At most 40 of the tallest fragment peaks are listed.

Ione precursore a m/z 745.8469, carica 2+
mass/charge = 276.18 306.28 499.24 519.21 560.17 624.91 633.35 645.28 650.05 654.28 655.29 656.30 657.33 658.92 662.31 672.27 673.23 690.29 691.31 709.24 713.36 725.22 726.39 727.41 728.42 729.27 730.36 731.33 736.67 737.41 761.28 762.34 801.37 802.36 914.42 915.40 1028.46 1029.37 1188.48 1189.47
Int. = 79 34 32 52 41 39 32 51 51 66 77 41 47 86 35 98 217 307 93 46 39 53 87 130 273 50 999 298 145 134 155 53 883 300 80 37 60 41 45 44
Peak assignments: 306.28 y2 +MR; 519.21 y5 +GGV; 633.35 y6 +N; 730.36 y7 +P; 801.37 y8 +A; 914.42 y9 +I; 1028.46 y10 +N; 1188.48 y11 +C[+57.0215]; 658.92 y12(2+) +Q; 690.29 b6; 761.28 b7 +A; 1029.37 b10 +PNG; 713.36 y7-NH3; 560.17 b5-NH3; 672.27 b6-H2O; 673.23 b6-NH3; 662.31 a6; 736.67 precursor-H2O(2+); 691.31 b6 iso1; 731.33 y7 iso1; 762.34 b7 iso1; 802.36 y8 iso1; 915.40 y9 iso1
Top hit: SSQC[+57.0215]NIAPNGGVMR (secure, 99%)
Mods: carbamidomethylation on C4
Formula: C58H99N21O21S2
Calculated mass: 1489.6766 Da
Precursor error: +1.8 ppm
Share of listed intensity explained: 76%
Neutral mass: 1489.679 Da

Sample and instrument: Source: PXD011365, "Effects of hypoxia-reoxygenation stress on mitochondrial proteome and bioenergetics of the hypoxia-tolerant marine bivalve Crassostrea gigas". Sample: Magallana gigas. Conditions of this sample: material: gill mitochondria; extract: phosphoprotein-enriched mitochondrial proteins. The peptides result from digestion with trypsin. The fragment scans are low resolution (about ±0.5 m/z).